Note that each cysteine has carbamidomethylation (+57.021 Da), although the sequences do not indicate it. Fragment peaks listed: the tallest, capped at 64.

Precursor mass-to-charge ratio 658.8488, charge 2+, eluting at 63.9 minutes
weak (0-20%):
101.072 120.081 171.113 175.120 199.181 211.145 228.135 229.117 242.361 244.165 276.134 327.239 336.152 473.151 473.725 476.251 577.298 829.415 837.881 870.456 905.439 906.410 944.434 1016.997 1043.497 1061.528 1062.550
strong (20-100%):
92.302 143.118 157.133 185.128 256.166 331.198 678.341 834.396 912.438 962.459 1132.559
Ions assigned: 143.118 (internal AV-CO) | 157.133 (a2) | 171.113 (internal AV) | 185.128 (b2) | 228.135 (internal AVG) | 244.165 (y2) | 256.166 (b3) | 331.198 (y3) | 834.396 (y7) | 905.439 (y8) | 962.459 (y9) | 1061.528 (y10) | 1132.559 (y11)
Proposed peptides:
* ALAVGATECISPK, probability 99%
PTMs: only the fixed ones; Chemical formula: C56H97N15O19S; Explained intensity: 66%; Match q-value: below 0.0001; Source protein: All-trans-retinol dehydrogenase [NAD(+)] ADH7 (Adh7, Q64437); Location: 232-244; Neutral mass: 1315.683 Da

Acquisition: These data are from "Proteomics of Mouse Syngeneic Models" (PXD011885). The sample was prepared from Mus musculus. Lysis in 100 mM sodium carbonate; 20,000 g pellet as membrane fraction solubilised in RIPA; FASP digestion with trypsin/LysC; nano-LC C18 EASY-Spray column on Q Exactive, label-free (LFQ). Protease used: trypsin. Instrument: Q Exactive; fragmentation: HCD.